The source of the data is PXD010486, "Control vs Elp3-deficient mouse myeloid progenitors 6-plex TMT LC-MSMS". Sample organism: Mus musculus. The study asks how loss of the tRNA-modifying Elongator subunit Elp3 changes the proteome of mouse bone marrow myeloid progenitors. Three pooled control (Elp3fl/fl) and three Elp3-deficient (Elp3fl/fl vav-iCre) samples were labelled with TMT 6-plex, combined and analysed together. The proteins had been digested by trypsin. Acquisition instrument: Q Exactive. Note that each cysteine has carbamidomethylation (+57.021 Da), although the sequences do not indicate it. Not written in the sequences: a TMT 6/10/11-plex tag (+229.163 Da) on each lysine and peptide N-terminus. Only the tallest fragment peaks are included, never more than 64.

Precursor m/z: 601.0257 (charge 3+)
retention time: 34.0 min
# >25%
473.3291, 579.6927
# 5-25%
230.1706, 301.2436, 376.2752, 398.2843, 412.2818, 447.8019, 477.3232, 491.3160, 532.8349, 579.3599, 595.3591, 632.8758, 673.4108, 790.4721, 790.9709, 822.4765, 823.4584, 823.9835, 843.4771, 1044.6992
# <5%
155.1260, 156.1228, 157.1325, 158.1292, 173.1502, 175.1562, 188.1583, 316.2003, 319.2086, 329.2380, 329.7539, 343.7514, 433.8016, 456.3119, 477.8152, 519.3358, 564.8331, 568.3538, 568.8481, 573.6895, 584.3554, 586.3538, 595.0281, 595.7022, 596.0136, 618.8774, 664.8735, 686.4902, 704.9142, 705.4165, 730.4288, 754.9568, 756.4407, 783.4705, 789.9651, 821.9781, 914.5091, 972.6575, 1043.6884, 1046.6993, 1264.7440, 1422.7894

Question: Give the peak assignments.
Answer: 230.17 [tag ion], 301.24 [a1], 329.24 [b1], 343.75 [b2²⁺], 376.28 [y1], 412.28 [b3²⁺], 447.80 [b4²⁺], 473.33 [y2], 491.32 [b5²⁺], 564.83 [b6²⁺], 579.69 [prec-CH4SO³⁺], 584.36 [y3-H2O], 664.87 [b8²⁺], 673.41 [y4], 686.49 [b2], 756.44 [y5-CH4SO], 843.48 [y6-CH4SO], 914.51 [y7-CH4SO], 1264.74 [b8-CH4SO]

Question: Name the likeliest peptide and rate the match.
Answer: VKHASM[Oxidation]AEPK (99%)

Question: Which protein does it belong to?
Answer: Beta-2-microglobulin (B2m, P01887), residues 102 to 111.

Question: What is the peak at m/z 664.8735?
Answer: m/z: 664.8735 | Ion: b8²⁺ | Description: the first 8 residues (VKHASMAE), charge 2+